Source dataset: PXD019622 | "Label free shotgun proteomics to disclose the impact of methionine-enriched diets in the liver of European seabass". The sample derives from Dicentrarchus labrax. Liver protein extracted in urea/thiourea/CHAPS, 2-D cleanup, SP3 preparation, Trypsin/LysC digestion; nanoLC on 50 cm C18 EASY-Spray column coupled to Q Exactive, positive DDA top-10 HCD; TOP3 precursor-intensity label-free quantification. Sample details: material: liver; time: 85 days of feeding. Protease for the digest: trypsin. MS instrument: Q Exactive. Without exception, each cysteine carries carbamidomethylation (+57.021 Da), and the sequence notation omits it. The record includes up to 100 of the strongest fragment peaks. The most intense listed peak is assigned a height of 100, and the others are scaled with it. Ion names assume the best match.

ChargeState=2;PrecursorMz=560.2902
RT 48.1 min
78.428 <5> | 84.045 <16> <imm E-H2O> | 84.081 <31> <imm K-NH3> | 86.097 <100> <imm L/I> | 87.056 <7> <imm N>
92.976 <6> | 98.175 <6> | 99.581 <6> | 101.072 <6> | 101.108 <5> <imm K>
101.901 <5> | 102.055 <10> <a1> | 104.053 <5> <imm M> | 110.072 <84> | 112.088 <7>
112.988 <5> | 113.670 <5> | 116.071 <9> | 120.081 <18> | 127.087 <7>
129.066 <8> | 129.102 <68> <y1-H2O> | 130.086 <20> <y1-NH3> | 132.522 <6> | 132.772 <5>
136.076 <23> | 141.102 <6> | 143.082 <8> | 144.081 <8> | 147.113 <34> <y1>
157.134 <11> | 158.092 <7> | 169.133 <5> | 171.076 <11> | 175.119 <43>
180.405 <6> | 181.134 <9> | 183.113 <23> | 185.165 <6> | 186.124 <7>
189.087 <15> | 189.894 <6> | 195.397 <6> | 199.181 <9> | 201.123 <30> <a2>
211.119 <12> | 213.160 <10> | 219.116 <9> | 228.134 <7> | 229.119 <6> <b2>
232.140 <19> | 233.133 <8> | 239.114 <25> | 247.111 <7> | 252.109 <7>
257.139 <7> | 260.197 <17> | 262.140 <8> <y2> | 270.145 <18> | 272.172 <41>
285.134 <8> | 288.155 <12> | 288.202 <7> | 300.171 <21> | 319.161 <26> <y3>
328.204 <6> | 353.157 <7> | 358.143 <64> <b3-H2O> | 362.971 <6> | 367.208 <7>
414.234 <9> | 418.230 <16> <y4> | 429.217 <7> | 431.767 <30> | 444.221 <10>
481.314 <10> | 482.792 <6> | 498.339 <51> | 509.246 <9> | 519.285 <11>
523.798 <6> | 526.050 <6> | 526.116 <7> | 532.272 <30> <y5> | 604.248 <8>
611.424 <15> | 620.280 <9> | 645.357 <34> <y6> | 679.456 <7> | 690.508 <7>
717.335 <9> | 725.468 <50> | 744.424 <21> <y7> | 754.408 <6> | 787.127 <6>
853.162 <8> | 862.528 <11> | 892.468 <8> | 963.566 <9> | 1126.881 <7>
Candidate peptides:
#1 EVM[Oxidation]VINVGDK 99%
Modifications: oxidation on M3; Theoretical neutral mass: 1118.5642 Da; Precursor error: +1.5 ppm; Intensity explained: 35%; Bond coverage: 8 of 9; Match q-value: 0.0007; Species: Dicentrarchus labrax; Precursor neutral mass: 1118.566 Da; Order not fixed by the main ion series: E1-V2